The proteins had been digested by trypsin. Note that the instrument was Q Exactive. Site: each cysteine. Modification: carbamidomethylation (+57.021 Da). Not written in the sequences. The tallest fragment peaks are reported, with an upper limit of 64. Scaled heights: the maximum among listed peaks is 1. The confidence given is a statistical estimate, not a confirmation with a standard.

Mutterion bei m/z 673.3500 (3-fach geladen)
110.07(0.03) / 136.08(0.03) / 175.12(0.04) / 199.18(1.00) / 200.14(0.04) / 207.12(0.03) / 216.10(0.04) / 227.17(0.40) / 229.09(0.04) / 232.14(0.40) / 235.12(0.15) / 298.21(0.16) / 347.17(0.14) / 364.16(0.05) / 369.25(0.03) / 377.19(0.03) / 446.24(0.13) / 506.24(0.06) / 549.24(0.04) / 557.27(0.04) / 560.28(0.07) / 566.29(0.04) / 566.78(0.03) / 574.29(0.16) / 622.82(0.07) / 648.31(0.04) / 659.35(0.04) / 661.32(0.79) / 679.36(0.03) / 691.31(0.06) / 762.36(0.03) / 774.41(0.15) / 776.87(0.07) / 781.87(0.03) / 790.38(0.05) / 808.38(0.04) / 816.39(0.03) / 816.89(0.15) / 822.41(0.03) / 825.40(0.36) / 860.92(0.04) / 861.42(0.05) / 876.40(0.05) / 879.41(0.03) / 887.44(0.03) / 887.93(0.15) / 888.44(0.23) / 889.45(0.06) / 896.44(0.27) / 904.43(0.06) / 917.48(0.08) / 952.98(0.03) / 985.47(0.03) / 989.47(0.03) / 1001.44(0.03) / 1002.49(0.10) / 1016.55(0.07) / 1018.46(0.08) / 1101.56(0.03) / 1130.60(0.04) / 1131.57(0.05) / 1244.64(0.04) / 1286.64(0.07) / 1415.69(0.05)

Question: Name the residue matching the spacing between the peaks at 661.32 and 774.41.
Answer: For a gap of 113.09, the match is leucine or isoleucine (L/I), with residue mass 113.08.

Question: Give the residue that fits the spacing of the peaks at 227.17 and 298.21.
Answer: A difference of 71.04 is observed; it matches alanine (A), residue mass 71.04.

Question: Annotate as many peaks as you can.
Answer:
175.12 → y1 +R
232.14 → y2 +G
347.17 → y3 +D
446.24 → y4 +V
574.29 → y5 +Q
661.32 → y6 +S
774.41 → y7 +L
1002.49 → y9 +NN
1101.56 → y10 +V
1286.64 → y12 +GQ
1415.69 → y13 +E
776.87 → y14++ +H
825.40 → y15++ +P
860.92 → y16++ +A
896.44 → y17++ +A
952.98 → y18++ +I
227.17 → b2 +LI
298.21 → b3 +A
369.25 → b4 +A
917.48 → b9
1016.55 → b10 +V
1130.60 → b11 +N
1244.64 → b12 +N
622.82 → b12++
679.36 → b13++ +L
557.27 → y5-NH3
985.47 → y9-NH3
816.39 → y15-H2O++
816.89 → y15-NH3++
887.44 → y17-H2O++
887.93 → y17-NH3++
199.18 → a2
207.12 → internal PH-CO
216.10 → internal SQ
229.09 → internal NN
235.12 → internal PH
364.16 → internal PHE
377.19 → internal AAPH
549.24 → internal PHEGQ
648.31 → internal PHEGQV
110.07 → immonium H
861.42 → y16++ isotope

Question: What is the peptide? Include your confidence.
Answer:
1) LIAAPHEGQVNNLSQVDGR: 0.99

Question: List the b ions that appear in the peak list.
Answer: b2, b3, b4, b9, b10, b11, b12 and b13.

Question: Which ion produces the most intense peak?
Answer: Ion: a2. m/z: 199.18. Corresponds to the first 2 residues (LI), charge 1+, minus CO.